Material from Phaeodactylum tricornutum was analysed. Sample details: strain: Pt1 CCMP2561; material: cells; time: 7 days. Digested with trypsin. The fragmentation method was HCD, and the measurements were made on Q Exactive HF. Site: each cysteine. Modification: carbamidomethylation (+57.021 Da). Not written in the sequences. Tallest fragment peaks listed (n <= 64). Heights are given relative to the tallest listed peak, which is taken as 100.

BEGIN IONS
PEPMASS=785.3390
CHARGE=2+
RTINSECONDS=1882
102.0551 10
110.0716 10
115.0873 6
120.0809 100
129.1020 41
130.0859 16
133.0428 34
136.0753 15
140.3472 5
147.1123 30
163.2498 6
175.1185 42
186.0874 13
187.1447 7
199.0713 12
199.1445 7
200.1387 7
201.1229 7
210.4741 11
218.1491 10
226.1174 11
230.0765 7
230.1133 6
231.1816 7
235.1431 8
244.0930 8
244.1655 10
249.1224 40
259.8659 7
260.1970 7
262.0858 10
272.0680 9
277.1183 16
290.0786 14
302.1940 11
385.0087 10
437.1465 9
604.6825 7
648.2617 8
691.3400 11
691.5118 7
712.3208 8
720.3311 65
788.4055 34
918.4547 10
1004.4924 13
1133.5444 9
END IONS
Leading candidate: FECESEGAIEEAAK - 90%
Modifications: only the fixed ones; Elemental formula: C65H100N16O27S; Calculated monoisotopic mass: 1568.6665 Da; Cleavages seen: 6 of 13; Source protein: Porphobilinogen deaminase, chloroplastic (PTTT1_LOCUS54484, A0A8J9TGU4); Residues: 281-294; Residues whose order the peaks leave open: F1-E2, S5-E6, G7-A12
Matched peaks:
- Imm-E, 102.0551
- Imm-F, 120.0809
- y_1-18, 129.1020
- y_1-17, 130.0859
- Imm-C(cam), 133.0428
- y_1, 147.1123
- y_2-18, 200.1387
- y_2-17, 201.1229
- y_2, 218.1491
- a_2, 249.1224
- b_2, 277.1183
- b_3, 437.1465
- y_8, 788.4055
- y_10, 1004.4924
- y_11, 1133.5444